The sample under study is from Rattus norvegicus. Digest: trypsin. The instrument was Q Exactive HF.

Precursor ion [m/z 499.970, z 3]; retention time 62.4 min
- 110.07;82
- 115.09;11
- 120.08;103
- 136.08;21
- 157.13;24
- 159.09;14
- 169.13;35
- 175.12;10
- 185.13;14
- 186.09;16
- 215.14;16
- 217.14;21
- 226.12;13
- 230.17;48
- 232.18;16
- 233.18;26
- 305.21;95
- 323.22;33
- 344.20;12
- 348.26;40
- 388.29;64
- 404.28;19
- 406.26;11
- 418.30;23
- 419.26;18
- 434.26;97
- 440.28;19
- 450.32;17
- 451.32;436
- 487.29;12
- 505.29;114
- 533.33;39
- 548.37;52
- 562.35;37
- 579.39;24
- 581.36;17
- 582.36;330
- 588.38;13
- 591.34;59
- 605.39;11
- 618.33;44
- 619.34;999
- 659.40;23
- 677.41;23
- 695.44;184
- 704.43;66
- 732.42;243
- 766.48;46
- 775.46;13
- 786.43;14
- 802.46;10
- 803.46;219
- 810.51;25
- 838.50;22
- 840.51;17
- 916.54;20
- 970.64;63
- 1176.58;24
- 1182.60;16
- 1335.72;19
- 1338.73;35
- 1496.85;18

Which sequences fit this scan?
(+304.21)-EANIALMK(+304.21)
Confidence in the match: 99%

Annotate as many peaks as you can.
451.32 -> y1, 582.36 -> y2, 695.44 -> y3, 766.48 -> y4, 440.28 -> y5^2, 434.26 -> b1, 505.29 -> b2, 619.34 -> b3, 732.42 -> b4, 803.46 -> b5, 916.54 -> b6, 487.29 -> b2-H2O, 786.43 -> b5-NH3, 406.26 -> a1, 591.34 -> a3, 704.43 -> a4, 775.46 -> a5, 157.13 -> int. IA-CO, 185.13 -> int. IA, 186.09 -> int. AN, 305.21 -> cleaved tag